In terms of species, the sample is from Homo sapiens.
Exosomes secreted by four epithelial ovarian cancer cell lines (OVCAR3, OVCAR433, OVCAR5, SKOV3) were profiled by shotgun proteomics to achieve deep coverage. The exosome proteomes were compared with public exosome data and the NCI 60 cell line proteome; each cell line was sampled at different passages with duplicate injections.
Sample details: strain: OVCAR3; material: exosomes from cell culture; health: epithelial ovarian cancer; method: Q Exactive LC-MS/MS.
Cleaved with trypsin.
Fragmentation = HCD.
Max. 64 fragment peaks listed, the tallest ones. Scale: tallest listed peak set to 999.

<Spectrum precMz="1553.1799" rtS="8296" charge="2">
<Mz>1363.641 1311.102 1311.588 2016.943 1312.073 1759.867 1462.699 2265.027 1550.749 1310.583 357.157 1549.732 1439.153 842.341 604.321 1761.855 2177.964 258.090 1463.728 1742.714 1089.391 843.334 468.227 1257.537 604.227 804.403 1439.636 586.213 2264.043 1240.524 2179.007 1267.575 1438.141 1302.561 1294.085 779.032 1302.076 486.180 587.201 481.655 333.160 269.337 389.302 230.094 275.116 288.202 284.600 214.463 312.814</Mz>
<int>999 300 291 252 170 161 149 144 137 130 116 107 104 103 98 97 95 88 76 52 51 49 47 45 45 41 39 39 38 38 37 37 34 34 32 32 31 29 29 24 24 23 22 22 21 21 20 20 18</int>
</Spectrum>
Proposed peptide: DDPSAPC(+57.02)VSC(+57.02)PC(+57.02)PLSVPSNNFAEGC(+57.02)VLR
Est. probability: 90%
PTMs: carbamidomethylation on C7, carbamidomethylation on C10, carbamidomethylation on C12 and carbamidomethylation on C25; Formula: C128H201N37O45S4; Mass error: -0.2 ppm; Explained intensity: 59%; Protein: Laminin subunit alpha-5 (LAMA5, O15230); Residues: 1904-1931; Observed mass: 3104.345 Da; Stretches of unproven order: P3-A5, P6-V8, S9-C10, P11-C12, P13-L14, P17-F21, A22-E23, G24-V26, L27-R28
Peak labels:
  288.202 y(2)
  604.321 y(5)
  804.403 y(7)
  1363.641 y(12)
  1462.699 y(13)
  1549.732 y(14)
  1759.867 y(16)
  2016.943 y(18)
  2264.043 y(20)
  1310.583 y(23)^2
  1438.141 y(26)^2
  486.180 b(5)
  842.341 b(8)
  1089.391 b(10)
  1742.714 b(16)
  1302.076 y(23)-17^2
  230.094 int PC(+57.02)-28
  258.090 int PC(+57.02)
  357.157 int PC(+57.02)V
  468.227 int PC(+57.02)PL
  1550.749 y(14) isotope